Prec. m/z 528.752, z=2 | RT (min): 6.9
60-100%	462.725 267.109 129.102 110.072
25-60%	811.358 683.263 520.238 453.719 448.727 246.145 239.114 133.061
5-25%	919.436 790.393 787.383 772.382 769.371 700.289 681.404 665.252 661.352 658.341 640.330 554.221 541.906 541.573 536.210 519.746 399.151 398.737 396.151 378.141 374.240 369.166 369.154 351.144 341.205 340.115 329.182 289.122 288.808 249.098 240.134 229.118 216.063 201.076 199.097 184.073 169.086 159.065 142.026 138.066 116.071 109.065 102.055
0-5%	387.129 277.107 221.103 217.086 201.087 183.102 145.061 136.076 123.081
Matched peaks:
- H immonium, 110.072
- b(2), 267.109
- b(8)^2, 462.725
- b(8)-H2O^2, 453.719
- prec-NH3^2, 520.238
- b(6), 683.263
- b(7), 811.358
- y(1), 133.061
- y(2), 246.145
- a(2), 239.114
- y(7), 790.393
- y(8), 919.436
- b(2)-H2O, 249.098
- b(3)-H2O, 378.141
- b(5), 554.221
- y(2)-NH3, 229.118
- b(3), 396.151
- y(6), 661.352
- y(3), 374.240
- prec-H2O^2, 519.746
- E immonium, 102.055
- b(6)-H2O, 665.252
- b(5)-H2O, 536.210
- y(7)-H2O, 772.382
Interpretation: HEEGTEKLN
Confidence: secure
Next best: n/a
Molecular formula: C43H69N13O18; Explained intensity: 59%; Cleavages seen: 7 of 8; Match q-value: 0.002; Species: Mus musculus; Measured neutral mass: 1055.489 Da; Residues the ladder does not order: G4-T5

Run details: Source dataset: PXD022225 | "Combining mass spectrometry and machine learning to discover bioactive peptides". Sample: Mus musculus. Sample details: material: brain; strain: C57BL/KS; genotype: Lepr db/+; health: lean control; time: age 15 weeks. Digestion: none; peptides measured without protease treatment. Fragmentation mode: HCD.